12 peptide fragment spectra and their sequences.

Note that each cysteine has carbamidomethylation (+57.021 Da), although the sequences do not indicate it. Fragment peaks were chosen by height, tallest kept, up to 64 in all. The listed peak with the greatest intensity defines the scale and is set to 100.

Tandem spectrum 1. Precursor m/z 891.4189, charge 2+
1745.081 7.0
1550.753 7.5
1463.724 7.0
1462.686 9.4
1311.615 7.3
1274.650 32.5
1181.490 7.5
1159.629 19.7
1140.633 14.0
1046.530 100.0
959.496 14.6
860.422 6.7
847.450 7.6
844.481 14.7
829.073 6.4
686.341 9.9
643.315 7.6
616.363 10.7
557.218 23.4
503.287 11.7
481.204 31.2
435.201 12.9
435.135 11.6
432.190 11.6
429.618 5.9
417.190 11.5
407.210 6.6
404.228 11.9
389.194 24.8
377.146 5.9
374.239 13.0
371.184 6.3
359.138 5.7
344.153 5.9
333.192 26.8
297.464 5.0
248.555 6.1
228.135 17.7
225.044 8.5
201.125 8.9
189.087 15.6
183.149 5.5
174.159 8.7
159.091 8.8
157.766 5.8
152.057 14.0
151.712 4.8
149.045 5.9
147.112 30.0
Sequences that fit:
1) TSMGMDISDLDLENIK	0.99
Chemical formula: C73H124N18O29S2
Bonds covered: 12 of 15
Source protein: Nucleolar protein 56 (nol-56, Q21276)
Order taken from the database: T1-S2, L10-D11, N14-I15
Peak assignments: 1046.53 y9, 1274.65 y11, 147.11 y1, 1159.63 y10, 228.14 NI internal, 189.09 b2, 844.48 y7, 959.50 y8, 374.24 y3, 503.29 y4, 435.14 MGMD internal, 616.36 y5, 1462.69 y13, 201.13 IS internal, 377.15 b4, 359.14 b4-H2O

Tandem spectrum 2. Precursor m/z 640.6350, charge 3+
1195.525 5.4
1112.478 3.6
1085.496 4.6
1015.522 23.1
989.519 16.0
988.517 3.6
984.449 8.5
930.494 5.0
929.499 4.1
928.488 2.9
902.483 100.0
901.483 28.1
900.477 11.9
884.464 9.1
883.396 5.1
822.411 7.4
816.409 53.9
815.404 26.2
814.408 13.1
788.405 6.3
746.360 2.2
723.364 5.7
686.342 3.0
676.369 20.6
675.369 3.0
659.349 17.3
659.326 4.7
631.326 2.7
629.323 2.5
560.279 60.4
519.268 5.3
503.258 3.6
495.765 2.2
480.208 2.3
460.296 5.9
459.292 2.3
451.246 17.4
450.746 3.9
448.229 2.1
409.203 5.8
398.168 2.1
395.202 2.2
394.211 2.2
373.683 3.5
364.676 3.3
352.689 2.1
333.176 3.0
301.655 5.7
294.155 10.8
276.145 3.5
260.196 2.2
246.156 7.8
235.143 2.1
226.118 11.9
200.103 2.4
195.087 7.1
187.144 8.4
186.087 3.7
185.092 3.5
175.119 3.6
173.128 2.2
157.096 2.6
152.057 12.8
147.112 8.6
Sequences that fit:
1) HGVPGATGSATTCYNIADK	0.90
Chemical formula: C80H126N24O29S
Bonds covered: 10 of 18
Source protein: Chromodomain-helicase-DNA-binding protein 1 (chd-1, O17909)
Order taken from the database: H1-G2, P4-G5, T7-A10, Y14-I16, A17-D18
Peak assignments: 294.16 b3, 147.11 y1, 984.45 y8, 195.09 b2, 409.20 b10-H2O 2+, 723.36 y6, 301.66 b7-H2O 2+, 519.27 b6, 883.40 y7, 659.33 b8-H2O, 1085.50 y9, 373.68 b9-H2O 2+, 276.15 b3-H2O, 333.18 y3, 746.36 b9-H2O, 448.23 b5

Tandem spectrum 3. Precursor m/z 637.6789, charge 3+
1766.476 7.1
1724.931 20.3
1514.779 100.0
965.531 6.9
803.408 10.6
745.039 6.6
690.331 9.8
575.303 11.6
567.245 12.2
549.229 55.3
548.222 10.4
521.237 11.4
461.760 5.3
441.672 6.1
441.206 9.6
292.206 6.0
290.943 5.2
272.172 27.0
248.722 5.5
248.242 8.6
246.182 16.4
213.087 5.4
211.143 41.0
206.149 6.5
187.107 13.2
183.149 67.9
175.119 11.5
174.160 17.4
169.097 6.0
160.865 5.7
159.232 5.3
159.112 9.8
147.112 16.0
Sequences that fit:
1) VSPIPRDPVFIDVDDVK	0.90
Chemical formula: C87H139N21O27
Bonds covered: 7 of 16
Source protein: Fatty acid synthase (fasn-1, P91871)
Order taken from the database: V1-S2, P3-I4, P5-F10, V13-D15
Peak assignments: 1514.78 y13, 1724.93 y15, 246.18 y2, 147.11 y1, 187.11 b2, 575.30 y5, 803.41 y7, 690.33 y6, 159.11 a2, 169.10 b2-H2O

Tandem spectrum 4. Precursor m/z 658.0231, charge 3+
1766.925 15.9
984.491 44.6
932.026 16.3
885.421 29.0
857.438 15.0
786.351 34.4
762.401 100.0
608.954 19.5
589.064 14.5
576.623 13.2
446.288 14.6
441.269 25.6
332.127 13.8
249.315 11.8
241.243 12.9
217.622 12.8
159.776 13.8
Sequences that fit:
1) RNEWEAVVLIPFIEEK	0.90
Chemical formula: C92H142N22O26
Bonds covered: 4 of 15
Source protein: 5'-3' exoribonuclease 1 (xrn-1, Q9BHK7)
Order taken from the database: R1-A6, P11-K16
Peak assignments: 762.40 y6, 984.49 b8, 786.35 b6, 885.42 b7

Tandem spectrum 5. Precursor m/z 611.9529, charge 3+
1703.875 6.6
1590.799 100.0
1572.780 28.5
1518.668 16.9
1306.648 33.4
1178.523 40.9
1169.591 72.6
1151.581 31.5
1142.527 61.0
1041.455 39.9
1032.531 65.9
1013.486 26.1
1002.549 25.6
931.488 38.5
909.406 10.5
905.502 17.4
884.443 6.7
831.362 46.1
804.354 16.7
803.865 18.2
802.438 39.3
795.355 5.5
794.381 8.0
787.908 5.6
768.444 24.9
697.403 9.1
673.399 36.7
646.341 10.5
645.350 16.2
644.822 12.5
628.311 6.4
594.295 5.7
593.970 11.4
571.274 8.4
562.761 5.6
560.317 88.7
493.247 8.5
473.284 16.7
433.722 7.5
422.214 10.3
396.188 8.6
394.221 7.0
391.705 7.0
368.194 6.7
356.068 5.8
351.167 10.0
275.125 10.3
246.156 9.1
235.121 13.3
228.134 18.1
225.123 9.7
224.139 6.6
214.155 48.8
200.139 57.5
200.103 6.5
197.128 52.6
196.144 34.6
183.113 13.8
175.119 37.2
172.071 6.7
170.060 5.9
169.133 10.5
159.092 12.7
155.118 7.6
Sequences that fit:
1) NLAQTQHGATQYCWR	0.90
Chemical formula: C78H116N26O24S
Bonds covered: 4 of 14
Source protein: T-complex protein 1 subunit delta (cct-4, P47208)
Order taken from the database: N1-L2, A3-Q6, G8-W14
Peak assignments: 200.14 a2, 1178.52 y9, 1041.46 y8, 175.12 y1, 803.87 y13 2+, 228.13 b2, 1518.67 y12-NH3, 159.09 immonium W, 795.36 y13-NH3 2+

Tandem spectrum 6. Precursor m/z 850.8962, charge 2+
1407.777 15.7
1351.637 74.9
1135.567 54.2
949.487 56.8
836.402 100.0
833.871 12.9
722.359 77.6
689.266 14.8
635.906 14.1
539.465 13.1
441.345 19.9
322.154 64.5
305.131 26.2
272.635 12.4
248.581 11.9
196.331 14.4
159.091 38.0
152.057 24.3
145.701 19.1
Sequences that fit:
1) WYTDWLNPTYWR	0.90
Chemical formula: C84H105N19O20
Bonds covered: 5 of 11
Source protein: Uncharacterized protein (tag-18, Q22508)
Order taken from the database: W1-Y2, T3-D4, P8-R12
Peak assignments: 836.40 y6, 722.36 y5, 1351.64 y10, 322.15 a2, 949.49 y7, 1135.57 y8, 159.09 immonium W

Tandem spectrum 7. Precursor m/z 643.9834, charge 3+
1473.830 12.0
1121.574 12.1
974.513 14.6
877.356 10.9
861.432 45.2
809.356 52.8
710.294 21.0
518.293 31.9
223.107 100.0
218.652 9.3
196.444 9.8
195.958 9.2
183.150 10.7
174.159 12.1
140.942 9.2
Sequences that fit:
1) LHPSDCVFLDDLGSNLK	0.90
Chemical formula: C84H132N22O28S
Bonds covered: 5 of 16
Source protein: Acyl-CoA dehydrogenase family member 11 (acds-10, O01590)
Order taken from the database: L1-C6, D10-L12, G13-K17
Peak assignments: 809.36 b7, 861.43 y8, 518.29 y5, 710.29 b6, 974.51 y9, 1121.57 y10

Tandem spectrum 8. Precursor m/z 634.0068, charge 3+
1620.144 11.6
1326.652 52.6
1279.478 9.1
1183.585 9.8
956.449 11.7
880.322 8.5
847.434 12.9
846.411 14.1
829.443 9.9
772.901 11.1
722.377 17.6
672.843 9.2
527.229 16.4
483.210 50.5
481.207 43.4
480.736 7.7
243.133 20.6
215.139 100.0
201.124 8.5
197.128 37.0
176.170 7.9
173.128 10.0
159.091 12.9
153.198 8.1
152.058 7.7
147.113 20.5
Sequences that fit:
1) ELLTVQFEHTEEAILK	0.90
Chemical formula: C86H138N20O28
Bonds covered: 5 of 15
Order taken from the database: E1-L2, Q6-L15
Peak assignments: 215.14 a2, 243.13 b2, 147.11 y1, 722.38 y12 2+, 772.90 y13 2+, 173.13 TV-CO internal, 829.44 y14 2+, 672.84 y11 2+, 201.12 TV internal

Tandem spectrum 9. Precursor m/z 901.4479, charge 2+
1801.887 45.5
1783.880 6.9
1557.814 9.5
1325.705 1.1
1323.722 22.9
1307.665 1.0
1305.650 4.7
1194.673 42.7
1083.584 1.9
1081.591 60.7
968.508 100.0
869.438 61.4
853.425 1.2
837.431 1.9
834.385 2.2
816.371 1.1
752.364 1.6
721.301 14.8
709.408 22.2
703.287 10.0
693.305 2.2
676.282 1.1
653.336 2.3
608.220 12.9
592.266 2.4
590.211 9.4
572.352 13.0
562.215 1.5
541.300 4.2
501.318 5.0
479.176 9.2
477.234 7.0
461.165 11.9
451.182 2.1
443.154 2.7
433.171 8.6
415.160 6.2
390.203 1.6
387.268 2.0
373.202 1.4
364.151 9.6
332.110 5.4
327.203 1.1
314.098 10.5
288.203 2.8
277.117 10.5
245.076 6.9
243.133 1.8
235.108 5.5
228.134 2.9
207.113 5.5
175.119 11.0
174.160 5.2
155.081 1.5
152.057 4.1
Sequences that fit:
1) EDSFELIVCHANVIR	0.99
Chemical formula: C78H124N22O25S
Bonds covered: 13 of 14
Source protein: Serine/threonine-protein phosphatase Pgam5, mitochondrial (pgam-5, Q09422)
Order taken from the database: E1-D2
Peak assignments: 968.51 y8, 869.44 y7, 1081.59 y9, 1801.89 prec, 1194.67 y10, 1323.72 y11, 709.41 y6, 721.30 b6, 572.35 y5, 608.22 b5, 461.17 b4-H2O, 175.12 y1, 314.10 b3-H2O, 277.12 FE internal, 703.29 b6-H2O, 364.15 SFE internal, 1557.81 y13, 590.21 b5-H2O, 479.18 b4, 477.23 SFEL internal, 245.08 b2, 235.11 SF internal, 207.11 SF-CO internal, 332.11 b3, 501.32 y4, 541.30 y9 2+, 288.20 y2, 693.31 a6, 834.39 b7, 451.18 a4, 387.27 y3, 243.13 EL internal, 390.20 FEL internal, 816.37 b7-H2O, 327.20 NVI internal

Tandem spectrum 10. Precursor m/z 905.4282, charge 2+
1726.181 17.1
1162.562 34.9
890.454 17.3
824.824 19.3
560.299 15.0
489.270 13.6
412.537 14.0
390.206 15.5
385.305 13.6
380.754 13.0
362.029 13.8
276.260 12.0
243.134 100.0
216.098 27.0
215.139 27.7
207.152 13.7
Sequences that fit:
1) IEFEEGTNSAATADNLK	0.90
Chemical formula: C76H120N20O31
Bonds covered: 6 of 16
Source protein: Mediator of RNA polymerase II transcription subunit 14 (rgr-1, Q03570)
Order taken from the database: I1-E2, G6-N8, S9-T12, D14-K17
Peak assignments: 243.13 b2, 1162.56 y12, 215.14 a2, 216.10 TN internal, 890.45 y9, 390.21 b3, 560.30 y5, 489.27 y4

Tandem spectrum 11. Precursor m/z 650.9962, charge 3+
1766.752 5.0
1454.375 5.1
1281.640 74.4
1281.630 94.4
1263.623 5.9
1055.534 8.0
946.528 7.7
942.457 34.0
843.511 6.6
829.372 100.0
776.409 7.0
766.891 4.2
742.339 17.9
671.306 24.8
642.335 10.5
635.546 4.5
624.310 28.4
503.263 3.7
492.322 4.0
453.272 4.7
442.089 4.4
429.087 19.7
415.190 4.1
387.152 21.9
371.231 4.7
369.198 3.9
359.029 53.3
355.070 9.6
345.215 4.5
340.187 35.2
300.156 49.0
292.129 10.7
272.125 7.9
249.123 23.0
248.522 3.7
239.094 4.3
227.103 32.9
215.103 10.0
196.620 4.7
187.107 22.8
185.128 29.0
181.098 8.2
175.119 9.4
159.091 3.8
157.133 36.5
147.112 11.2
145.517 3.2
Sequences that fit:
1) LADVDGVPELISAGNMGHR	0.99
Chemical formula: C82H135N25O28S
Bonds covered: 10 of 18
Source protein: RNA_ligase domain-containing protein (CELE_ZK287.7, Q23459)
Order taken from the database: L1-A2, V4-V7, P8-E9, G14-M16, G17-H18
Peak assignments: 829.37 y8, 1281.64 y12, 300.16 b3, 157.13 a2, 340.19 PEL internal, 942.46 y9, 227.10 PE internal, 185.13 b2, 671.31 y6, 187.11 DV-CO internal, 387.15 DVDG internal, 742.34 y7, 215.10 DV internal, 175.12 y1, 1055.53 y10, 272.13 VDG internal, 1263.62 y12-H2O, 453.27 PELI internal, 415.19 y8 2+, 369.20 y3

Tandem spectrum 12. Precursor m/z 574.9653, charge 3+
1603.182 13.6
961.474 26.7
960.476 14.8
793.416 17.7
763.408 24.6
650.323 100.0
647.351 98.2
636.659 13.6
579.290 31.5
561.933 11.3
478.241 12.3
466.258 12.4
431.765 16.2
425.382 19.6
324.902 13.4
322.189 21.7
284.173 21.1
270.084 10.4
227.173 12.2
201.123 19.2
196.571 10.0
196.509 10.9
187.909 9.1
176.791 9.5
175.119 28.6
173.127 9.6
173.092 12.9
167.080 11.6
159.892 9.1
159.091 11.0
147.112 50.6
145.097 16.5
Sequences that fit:
1) RVVYEPSELAQEFR	0.90
Chemical formula: C77H119N21O24
Bonds covered: 6 of 13
Source protein: NADH dehydrogenase [ubiquinone] iron-sulfur protein 3, mitochondrial (nuo-2, Q86NC2)
Order taken from the database: R1-E5, P6-E8, Q11-E12
Peak assignments: 650.32 y5, 647.35 b5, 579.29 y4, 175.12 y1, 961.47 y8-H2O, 763.41 y6, 322.19 y2, 960.48 b8

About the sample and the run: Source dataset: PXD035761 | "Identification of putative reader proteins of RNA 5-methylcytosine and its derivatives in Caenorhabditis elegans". This one is from Caenorhabditis elegans. Digestion was done with trypsin. The instrument was Q Exactive. The peak lists were processed by MaxQuant, which moves fragments of known charge to their 1+ m/z.